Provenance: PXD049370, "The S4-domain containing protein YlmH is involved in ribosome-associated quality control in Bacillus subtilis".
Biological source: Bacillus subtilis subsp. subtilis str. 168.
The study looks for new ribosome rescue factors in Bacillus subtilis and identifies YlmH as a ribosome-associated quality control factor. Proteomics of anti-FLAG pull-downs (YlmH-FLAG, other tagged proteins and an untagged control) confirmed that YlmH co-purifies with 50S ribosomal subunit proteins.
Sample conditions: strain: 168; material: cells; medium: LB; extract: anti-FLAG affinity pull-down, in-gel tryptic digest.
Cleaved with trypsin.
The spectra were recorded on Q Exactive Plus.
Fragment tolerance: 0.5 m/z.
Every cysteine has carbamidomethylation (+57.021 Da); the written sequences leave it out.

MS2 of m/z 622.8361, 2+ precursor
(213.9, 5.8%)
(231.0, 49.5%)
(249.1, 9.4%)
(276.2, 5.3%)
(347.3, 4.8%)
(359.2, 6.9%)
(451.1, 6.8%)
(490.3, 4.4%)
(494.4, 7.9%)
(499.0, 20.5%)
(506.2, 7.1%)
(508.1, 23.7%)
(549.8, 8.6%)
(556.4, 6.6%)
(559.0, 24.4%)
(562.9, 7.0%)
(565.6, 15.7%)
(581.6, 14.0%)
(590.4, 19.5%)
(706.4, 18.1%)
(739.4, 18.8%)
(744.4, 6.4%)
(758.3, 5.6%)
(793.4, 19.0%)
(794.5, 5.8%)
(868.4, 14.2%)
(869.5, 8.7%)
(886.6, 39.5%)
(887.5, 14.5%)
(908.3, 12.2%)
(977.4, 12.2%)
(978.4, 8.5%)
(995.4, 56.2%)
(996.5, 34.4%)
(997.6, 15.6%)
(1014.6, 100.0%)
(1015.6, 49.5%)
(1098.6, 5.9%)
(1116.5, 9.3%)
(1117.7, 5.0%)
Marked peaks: 231.0 (y2), 359.2 (y3), 506.2 (y4), 744.4 (y6), 1116.5 (y10), 559.0 (y10^2+), 739.4 (b7), 886.6 (b8), 1014.6 (b9), 556.4 (b10^2+), 1098.6 (y10-H2O), 549.8 (y10-H2O^2+), 868.4 (b8-H2O), 508.1 (b9^2+ or y9^2+), 887.5 (b8 isotope), 1117.7 (y10 isotope)
Best match: KTGTLTHFKPD
Posterior probability: 0.99
Not ruled out: nothing close
Mods: none
Calculated monoisotopic mass: 1243.6561 Da
Intensity explained: 48%
Bonds covered: 6 of 10
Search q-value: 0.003
From protein: DNA topoisomerase 4 subunit B (parE, Q59192)
Taxon: Bacillus subtilis
Order not fixed by the main ion series: T2-L5, T6-H7